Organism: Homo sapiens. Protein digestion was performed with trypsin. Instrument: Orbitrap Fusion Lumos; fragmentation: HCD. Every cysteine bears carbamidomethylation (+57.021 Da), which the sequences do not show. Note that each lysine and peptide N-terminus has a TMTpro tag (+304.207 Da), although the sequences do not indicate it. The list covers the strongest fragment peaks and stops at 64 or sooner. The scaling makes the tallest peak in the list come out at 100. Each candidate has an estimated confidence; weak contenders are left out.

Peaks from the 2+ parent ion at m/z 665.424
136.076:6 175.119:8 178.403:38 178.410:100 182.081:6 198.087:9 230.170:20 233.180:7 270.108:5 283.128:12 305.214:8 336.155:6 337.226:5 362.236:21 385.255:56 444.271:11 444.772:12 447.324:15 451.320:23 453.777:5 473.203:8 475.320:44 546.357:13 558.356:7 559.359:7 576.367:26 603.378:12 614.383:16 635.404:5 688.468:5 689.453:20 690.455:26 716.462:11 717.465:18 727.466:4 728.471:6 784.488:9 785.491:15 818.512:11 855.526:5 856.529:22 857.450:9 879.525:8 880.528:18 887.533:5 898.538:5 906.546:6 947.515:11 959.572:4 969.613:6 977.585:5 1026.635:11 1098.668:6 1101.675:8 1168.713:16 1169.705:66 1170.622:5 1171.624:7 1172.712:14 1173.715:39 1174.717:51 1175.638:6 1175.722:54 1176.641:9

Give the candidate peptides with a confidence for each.
- GIAGLYK - 99%

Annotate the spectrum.
451.320 y1, 614.383 y2, 727.466 y3, 784.488 y4, 855.526 y5, 362.236 b1, 475.320 b2, 546.357 b3, 603.378 b4, 716.462 b5, 879.525 b6, 447.324 a2, 688.468 a5, 136.076 Y immonium, 305.214 tag ion

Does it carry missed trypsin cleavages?
Zero.